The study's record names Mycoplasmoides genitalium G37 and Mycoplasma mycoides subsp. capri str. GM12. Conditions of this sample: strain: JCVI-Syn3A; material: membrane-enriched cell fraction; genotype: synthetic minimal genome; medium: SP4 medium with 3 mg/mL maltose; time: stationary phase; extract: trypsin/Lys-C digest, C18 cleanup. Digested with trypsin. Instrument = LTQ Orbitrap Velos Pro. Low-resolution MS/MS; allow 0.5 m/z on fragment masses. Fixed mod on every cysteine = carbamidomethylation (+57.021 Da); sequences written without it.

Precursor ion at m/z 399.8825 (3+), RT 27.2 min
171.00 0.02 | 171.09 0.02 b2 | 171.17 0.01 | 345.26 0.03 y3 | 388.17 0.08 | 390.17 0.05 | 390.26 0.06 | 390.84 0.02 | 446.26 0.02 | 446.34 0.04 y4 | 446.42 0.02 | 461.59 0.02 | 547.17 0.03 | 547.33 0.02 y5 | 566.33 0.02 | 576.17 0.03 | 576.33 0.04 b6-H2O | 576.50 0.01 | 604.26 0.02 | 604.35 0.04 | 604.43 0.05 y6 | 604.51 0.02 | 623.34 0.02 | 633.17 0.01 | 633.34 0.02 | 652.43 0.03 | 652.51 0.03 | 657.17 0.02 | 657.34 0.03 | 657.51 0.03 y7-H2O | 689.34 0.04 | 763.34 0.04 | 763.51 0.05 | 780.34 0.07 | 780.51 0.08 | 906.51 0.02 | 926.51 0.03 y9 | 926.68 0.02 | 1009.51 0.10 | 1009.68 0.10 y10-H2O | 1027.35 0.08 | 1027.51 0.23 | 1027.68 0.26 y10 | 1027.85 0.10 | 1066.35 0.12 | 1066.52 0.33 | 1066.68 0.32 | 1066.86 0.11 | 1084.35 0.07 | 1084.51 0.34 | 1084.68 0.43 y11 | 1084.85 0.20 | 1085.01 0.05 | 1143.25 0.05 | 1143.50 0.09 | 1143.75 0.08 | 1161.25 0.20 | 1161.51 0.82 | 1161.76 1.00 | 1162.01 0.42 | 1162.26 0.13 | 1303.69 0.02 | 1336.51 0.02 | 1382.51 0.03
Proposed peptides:
#1 LGTNHAGTTAVR - 80%
#2 anything else - 20%
Neutral mass: 1196.626 Da